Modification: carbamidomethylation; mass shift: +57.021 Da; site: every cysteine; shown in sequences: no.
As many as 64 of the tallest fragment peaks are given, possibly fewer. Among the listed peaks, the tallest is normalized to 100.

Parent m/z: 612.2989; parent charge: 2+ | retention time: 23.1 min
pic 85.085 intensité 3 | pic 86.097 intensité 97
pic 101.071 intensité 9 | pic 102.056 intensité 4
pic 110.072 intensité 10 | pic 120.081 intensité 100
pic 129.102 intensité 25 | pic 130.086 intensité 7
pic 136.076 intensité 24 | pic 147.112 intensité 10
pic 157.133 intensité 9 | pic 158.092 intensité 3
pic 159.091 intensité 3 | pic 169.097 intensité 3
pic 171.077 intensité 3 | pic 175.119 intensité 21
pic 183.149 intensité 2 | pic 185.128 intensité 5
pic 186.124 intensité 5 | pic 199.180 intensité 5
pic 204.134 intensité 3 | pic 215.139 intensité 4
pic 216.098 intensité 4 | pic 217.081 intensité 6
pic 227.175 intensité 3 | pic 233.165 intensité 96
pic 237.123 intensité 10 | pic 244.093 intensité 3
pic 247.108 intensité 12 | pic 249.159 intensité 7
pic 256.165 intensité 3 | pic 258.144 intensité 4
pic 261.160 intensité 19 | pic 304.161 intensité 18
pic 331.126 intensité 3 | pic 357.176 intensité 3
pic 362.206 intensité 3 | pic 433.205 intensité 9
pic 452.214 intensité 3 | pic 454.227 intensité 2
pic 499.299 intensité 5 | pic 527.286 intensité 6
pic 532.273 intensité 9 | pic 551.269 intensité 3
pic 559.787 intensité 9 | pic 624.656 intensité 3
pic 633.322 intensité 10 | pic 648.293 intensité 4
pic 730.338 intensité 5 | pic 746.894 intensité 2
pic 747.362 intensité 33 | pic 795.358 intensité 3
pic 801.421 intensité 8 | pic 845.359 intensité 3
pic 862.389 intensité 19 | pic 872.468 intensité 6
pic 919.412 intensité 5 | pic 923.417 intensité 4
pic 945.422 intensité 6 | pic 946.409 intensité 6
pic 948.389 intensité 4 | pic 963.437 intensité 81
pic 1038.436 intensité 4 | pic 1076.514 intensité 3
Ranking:
1. FITDNTVEER	high, 99%
Matched intensity: 70%
Backbone bonds with an ion: 9 of 9
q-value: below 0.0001
Protein: SWI/SNF-related matrix-associated actin-dependent regulator of chromatin subfamily A member 5 (SMARCA5, O60264)
Organism: Homo sapiens
Precursor neutral mass: 1222.583 Da
Fragment matches:
immonium L/I	86.10
immonium E	102.06
immonium F	120.08
y1-NH3	158.09
y1	175.12
int. IT	215.14
int. NT	216.10
int. TD	217.08
a2	233.17
b2	261.16
y2	304.16
int. TDN	331.13
b3	362.21
y3	433.21
y4	532.27
y5	633.32
y6-NH3	730.34
y6	747.36
y7-NH3	845.36
y7	862.39
y8-H2O	945.42
y8-NH3	946.41
y8	963.44
y9	1076.51

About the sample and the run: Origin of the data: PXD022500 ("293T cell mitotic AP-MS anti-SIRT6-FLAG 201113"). Sample species: Homo sapiens. Sample conditions: strain: HEK293T; material: cells; treatment: paclitaxel (mitotic arrest); time: mitosis; medium: DMEM with 10% fetal bovine serum; extract: anti-FLAG immunoprecipitation, in-gel digest. The enzyme used for digestion was trypsin. Acquired on Q Exactive HF with HCD.